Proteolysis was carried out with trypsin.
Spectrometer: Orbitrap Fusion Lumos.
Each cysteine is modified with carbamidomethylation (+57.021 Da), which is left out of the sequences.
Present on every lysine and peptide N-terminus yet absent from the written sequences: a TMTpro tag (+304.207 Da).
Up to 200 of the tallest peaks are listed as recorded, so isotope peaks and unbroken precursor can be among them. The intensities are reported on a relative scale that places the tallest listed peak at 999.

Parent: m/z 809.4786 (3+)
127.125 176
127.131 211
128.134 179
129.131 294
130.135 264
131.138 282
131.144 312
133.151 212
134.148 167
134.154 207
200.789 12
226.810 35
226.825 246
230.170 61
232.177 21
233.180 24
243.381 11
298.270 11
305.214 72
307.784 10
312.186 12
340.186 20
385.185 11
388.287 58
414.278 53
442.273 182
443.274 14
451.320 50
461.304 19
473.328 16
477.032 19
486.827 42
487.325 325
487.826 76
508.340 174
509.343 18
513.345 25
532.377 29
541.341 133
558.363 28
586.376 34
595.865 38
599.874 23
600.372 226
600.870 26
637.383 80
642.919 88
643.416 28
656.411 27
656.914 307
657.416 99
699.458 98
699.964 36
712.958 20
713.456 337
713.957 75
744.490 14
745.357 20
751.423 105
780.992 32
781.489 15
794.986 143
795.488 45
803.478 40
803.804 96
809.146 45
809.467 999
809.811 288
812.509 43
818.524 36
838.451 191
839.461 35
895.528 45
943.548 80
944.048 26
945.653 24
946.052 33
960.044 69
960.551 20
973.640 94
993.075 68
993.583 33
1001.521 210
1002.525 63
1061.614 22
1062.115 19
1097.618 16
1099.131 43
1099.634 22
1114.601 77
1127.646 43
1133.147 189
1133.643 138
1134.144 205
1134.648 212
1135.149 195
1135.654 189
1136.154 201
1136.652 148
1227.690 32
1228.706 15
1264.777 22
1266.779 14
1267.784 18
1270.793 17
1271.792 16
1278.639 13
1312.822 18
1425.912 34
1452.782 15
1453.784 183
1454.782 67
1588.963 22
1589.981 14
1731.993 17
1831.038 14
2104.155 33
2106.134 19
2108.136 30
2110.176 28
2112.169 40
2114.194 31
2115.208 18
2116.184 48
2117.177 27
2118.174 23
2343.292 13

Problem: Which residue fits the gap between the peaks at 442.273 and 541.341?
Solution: A residue mass of 99.068, that of valine (V), matches the observed gap of 99.068.

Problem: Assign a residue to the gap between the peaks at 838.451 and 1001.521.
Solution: The gap amounts to 163.070; the matching residue is tyrosine (Y) at residue mass 163.063.

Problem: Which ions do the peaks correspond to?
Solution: y1 451.320, y2 508.340, y3 637.383, y4 751.423, y5 838.451, y6 1001.521, y7 1114.601, y8 1227.690, y10 1453.784, y11 2+ 943.548, y12 2+ 993.075, b1 442.273, b2 541.341, b3 973.640, b3 2+ 487.325, b5 2+ 600.372, b6 1312.822, b6 2+ 656.914, b7 1425.912, b7 2+ 713.456, b8 1588.963, b8 2+ 794.986, b10 2+ 895.528, b11 2+ 960.044, a1 414.278, a2 513.345, a3 945.653, precursor-H2O 3+ 803.478, precursor-NH3 3+ 803.804, PEL internal 340.186, VK internal 532.377, whole tag 305.214, tag reporter 127.125, tag reporter 127.131, tag reporter 128.134, tag reporter 129.131, tag reporter 130.135, tag reporter 131.138, tag reporter 131.144, tag reporter 133.151, tag reporter 134.148, tag reporter 134.154, b1 isotope 443.274, b3 2+ isotope 487.826, y2 isotope 509.343, b5 2+ isotope 600.870, b6 2+ isotope 657.416, b7 2+ isotope 713.957, b8 2+ isotope 795.488, y5 isotope 839.461, y11 2+ isotope 944.048, b11 2+ isotope 960.551, y12 2+ isotope 993.583, y6 isotope 1002.525, y10 isotope 1454.782

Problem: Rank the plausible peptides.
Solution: HVKPELIYSNEGK
Match confidence: 0.99